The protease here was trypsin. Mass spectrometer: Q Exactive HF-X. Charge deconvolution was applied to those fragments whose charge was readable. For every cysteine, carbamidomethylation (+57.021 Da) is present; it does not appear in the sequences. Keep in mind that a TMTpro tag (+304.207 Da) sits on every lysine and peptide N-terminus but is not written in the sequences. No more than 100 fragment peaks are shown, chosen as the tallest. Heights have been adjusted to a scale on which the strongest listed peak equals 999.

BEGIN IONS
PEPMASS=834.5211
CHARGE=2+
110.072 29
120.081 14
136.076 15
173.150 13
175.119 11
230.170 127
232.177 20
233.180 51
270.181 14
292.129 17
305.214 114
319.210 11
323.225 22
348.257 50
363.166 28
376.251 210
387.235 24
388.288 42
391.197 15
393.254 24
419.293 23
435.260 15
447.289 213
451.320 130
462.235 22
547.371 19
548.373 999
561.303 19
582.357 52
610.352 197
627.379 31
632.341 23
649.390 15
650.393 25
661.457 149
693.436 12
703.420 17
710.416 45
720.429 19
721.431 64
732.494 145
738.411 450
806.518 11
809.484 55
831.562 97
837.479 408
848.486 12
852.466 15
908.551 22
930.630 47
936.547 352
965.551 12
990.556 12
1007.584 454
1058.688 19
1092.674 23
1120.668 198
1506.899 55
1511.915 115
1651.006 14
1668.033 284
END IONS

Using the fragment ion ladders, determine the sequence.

The precursor has m/z 834.5211 and charge 2+, which gives a neutral mass of 1667.028 Da.

y series | from C-terminus | start H2O + H+ (19.018):
y1 451.320: +432.302 = K(+304.21)
y2 548.373: +97.053 = P
y3 661.457: +113.084 = L/I
y4 732.494: +71.037 = A
y5 831.562: +99.068 = V
y6 930.630: +99.068 = V
y7 1058.688: +128.058 = Q
Intact peptide (MH+) less the final y ion: 609.35 = a gap, left open

b series | from N-terminus | start H+ (1.007):
b1 376.251: +375.244 = A with the terminal +304.21
b2 447.289: +71.038 = A
b3 610.352: +163.063 = Y
b4 738.411: +128.059 = Q
b5 837.479: +99.068 = V
b6 936.547: +99.068 = V
b7 1007.584: +71.037 = A
b8 1120.668: +113.084 = L/I
Whole peptide (MH+, less water) minus the last b ion: 529.36 = a gap, perhaps K(+304.21) + P

The spectrum is assigned to AAYQVVALPK, calculated mass 1667.027 Da. Caveat: nothing in these steps tells L from I.

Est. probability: 99%
Fragment annotation: 136.076 -> imm Y | 270.181 -> VVA internal | 292.129 -> YQ internal | 305.214 -> tag ion | 348.257 -> a1 | 363.166 -> AYQ internal | 376.251 -> b1 | 391.197 -> YQV internal | 419.293 -> a2 | 447.289 -> b2 | 451.320 -> y1 | 462.235 -> AYQV internal | 548.373 -> y2 | 582.357 -> a3 | 610.352 -> b3 | 661.457 -> y3 | 710.416 -> a4 | 732.494 -> y4 | 738.411 -> b4 | 809.484 -> a5 | 831.562 -> y5 | 837.479 -> b5 | 908.551 -> a6 | 930.630 -> y6 | 936.547 -> b6 | 990.556 -> b7-NH3 | 1007.584 -> b7 | 1058.688 -> y7 | 1092.674 -> a8 | 1120.668 -> b8 | 1668.033 -> precursor